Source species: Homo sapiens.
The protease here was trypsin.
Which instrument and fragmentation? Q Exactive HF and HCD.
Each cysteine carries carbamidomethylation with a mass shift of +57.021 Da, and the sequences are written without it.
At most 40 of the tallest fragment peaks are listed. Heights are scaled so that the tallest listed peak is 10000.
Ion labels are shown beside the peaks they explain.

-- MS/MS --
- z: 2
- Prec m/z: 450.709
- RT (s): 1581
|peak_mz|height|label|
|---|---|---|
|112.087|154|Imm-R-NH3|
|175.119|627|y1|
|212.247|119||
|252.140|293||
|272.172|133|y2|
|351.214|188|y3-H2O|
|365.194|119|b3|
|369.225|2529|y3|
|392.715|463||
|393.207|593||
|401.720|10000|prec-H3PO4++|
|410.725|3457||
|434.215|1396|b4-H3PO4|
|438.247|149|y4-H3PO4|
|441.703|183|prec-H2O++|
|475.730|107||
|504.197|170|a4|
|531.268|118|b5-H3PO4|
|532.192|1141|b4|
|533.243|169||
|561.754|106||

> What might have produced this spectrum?
[Gln->pyro-Glu]-QPRS[Phospho]PPR [confident, 99%]

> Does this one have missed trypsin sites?
The count is 1, after R3.

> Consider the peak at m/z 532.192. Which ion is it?
What appears at m/z 532.192 is b4, namely the first 4 residues (QPRS), charge 1+.

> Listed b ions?
b3 and b4.